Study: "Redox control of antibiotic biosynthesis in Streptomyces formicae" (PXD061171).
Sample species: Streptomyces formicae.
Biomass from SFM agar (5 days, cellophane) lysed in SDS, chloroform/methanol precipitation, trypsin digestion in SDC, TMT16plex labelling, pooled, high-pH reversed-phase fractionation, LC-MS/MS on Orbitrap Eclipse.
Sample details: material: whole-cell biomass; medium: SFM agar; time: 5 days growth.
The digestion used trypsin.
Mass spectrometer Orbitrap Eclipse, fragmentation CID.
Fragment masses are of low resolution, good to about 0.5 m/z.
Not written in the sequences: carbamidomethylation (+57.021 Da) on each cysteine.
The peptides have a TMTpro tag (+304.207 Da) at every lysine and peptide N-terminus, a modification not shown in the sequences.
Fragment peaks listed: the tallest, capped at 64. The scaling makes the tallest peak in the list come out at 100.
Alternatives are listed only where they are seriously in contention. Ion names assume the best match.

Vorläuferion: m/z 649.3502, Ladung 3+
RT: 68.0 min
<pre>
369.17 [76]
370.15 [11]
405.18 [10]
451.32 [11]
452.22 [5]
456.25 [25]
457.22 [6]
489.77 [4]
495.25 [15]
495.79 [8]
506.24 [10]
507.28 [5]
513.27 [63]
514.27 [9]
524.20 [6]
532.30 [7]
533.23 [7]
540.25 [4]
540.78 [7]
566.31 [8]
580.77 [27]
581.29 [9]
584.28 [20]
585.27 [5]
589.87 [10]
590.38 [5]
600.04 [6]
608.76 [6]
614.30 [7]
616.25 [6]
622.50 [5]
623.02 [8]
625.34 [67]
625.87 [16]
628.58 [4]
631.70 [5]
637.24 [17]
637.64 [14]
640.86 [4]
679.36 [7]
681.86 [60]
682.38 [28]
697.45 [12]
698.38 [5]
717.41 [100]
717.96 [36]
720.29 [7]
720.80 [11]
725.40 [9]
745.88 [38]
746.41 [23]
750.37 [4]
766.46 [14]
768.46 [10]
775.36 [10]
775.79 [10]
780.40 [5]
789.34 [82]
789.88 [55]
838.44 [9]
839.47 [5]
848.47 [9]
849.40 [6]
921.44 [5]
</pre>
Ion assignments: y3 at 369.17, y3 13C at 370.15, y4 at 456.25, y4 13C at 457.22, y5-H2O at 495.25, y5 at 513.27, y5 13C at 514.27, y6-H2O at 566.31, b9-H2O^2 at 580.77, y6 at 584.28, y6 13C at 585.27, b9^2 at 589.87, b10^2 at 625.34, y7-H2O at 679.36, b11^2 at 681.86, y7 at 697.45, b12^2 at 717.41, b13^2 at 745.88, y8-H2O at 750.37, y8 at 768.46, b14^2 at 789.34, b6 at 921.44
Call: DMPTTAGSLALAGSPPR
ID confidence: very high, 99%
Calculated mass: 1945.0264 Da; Precursor error: +1.2 ppm; Protein: N-carbamoylputrescine amidase (KY5_6137c, A0A291QI86); Protein's organism: Streptomyces formicae; Order not shown by the fragments: D1-A6, G7-L9, P15-R17